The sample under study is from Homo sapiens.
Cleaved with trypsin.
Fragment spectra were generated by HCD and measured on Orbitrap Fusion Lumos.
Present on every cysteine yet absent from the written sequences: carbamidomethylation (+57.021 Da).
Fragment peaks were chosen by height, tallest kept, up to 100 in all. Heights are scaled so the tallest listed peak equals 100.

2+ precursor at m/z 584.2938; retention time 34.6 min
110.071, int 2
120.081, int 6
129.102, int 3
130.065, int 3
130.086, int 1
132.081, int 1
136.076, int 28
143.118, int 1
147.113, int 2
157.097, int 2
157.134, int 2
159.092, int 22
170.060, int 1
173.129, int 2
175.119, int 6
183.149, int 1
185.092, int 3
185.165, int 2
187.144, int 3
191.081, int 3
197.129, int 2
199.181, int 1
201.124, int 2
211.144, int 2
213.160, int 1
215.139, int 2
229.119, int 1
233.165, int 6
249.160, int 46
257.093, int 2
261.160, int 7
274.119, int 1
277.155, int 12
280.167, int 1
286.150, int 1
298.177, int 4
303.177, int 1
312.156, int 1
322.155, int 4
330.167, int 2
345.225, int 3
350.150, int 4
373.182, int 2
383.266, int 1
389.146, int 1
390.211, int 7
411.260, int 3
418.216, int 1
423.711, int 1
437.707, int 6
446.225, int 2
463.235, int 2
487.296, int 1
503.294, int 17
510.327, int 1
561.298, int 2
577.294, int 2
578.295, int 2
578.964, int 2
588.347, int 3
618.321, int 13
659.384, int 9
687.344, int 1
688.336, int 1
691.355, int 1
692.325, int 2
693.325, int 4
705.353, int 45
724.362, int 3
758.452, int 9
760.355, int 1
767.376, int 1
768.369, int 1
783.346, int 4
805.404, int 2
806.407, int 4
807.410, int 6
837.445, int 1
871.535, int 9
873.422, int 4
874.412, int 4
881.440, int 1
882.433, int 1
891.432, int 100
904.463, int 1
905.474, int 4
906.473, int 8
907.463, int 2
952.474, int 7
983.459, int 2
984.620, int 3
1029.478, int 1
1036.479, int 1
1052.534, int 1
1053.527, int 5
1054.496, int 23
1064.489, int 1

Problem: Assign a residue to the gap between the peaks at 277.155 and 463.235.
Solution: For a gap of 186.080, the match is tryptophan (W), with residue mass 186.079.

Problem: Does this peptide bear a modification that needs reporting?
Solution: No reportable modification.

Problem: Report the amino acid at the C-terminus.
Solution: Arginine, i.e. R.

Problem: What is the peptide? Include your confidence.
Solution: IYWSDLSQR
P(correct): 99%

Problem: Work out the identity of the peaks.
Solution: y1 175.119 | y2 303.177 | y3 390.211 | y4 503.294 | y5 618.321 | y6 705.353 | y7 891.432 | y7²⁺ 446.225 | y8 1054.496 | b2 277.155 | b3 463.235 | y2-NH3 286.150 | y3-NH3 373.182 | y6-H2O 687.344 | y7-H2O 873.422 | y7-NH3 874.412 | y7-NH3²⁺ 437.707 | y8-H2O 1036.479 | a2 249.160 | internal LS-CO 173.129 | internal LS 201.124 | internal DL 229.119 | internal WS 274.119 | internal YW-CO 322.155 | internal YW 350.150 | internal WSD 389.146 | imm Y 136.076 | imm W 159.092